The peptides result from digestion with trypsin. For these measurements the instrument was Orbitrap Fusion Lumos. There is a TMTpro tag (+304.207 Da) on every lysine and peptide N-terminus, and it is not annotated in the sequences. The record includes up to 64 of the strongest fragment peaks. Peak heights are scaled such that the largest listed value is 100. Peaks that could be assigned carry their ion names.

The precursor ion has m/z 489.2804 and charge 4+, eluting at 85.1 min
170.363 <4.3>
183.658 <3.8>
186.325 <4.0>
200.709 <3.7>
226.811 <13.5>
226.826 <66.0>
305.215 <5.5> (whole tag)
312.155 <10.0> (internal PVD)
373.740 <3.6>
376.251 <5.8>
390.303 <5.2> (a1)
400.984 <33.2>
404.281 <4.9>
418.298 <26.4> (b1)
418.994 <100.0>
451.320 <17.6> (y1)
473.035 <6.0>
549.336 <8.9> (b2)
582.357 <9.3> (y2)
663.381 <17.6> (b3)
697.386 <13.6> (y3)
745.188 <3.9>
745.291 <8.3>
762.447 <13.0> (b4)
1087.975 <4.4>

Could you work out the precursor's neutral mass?
Neutral mass: 1953.092 Da; formula: (m/z − 1.00728) × 4.

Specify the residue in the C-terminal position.
Residue: lysine (K).

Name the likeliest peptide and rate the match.
1. IMNVLGEPVDMK 99%